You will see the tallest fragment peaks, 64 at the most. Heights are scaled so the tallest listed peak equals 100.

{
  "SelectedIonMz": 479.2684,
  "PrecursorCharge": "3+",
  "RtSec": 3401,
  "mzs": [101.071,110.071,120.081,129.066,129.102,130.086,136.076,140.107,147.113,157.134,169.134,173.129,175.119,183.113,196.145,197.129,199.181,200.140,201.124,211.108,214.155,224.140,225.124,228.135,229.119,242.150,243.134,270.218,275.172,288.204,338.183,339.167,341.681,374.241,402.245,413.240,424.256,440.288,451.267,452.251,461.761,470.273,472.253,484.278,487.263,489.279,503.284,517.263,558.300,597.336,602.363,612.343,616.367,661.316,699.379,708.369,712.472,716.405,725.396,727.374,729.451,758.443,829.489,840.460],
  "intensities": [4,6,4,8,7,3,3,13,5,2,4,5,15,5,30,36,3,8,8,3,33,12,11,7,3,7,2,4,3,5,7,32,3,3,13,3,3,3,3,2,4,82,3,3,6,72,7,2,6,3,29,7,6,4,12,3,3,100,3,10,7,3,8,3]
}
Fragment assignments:
m/z 201.124: y2-NH3
m/z 200.140: y2-H2O
m/z 129.102: y1-H2O
m/z 338.183: y3-NH3
m/z 503.284: y9-H2O++
m/z 110.071: imm(H)
m/z 147.113: y1
m/z 101.071: imm(Q)
m/z 270.218: a2
m/z 451.267: y4-NH3
m/z 130.086: y1-NH3
m/z 708.369: y6-NH3
m/z 413.240: b3
m/z 725.396: y6
m/z 484.278: b4
m/z 597.336: y5
m/z 157.134: a1
ID: K(+56.03)LDAQVQELHAK
Certainty: 40%
Lower-ranked matches: nothing close
Neutral mass: 1434.783 Da

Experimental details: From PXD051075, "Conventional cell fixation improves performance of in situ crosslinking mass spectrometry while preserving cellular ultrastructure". The study's record names Escherichia coli and Homo sapiens. The study tests whether pre-fixing cells with 4% formaldehyde, optionally followed by Triton X-100 permeabilization, preserves cell structure and improves in situ protein labeling and crosslinking for crosslinking mass spectrometry. These runs are monovalent NHS-ester labeling experiments in A549 lung carcinoma cells, comparing live cells with formaldehyde-fixed and fixed plus permeabilized cells, to measure the percent of the proteome labeled. Conditions of this sample: strain: A549; material: cells; treatment: 4% formaldehyde fixation; dose: 1 mM labeling reagent; time: 30 min labeling; medium: Ham's F-12K with 10% FBS. Digestion enzyme: trypsin. The instrument was Orbitrap Eclipse, and the fragmentation method was HCD.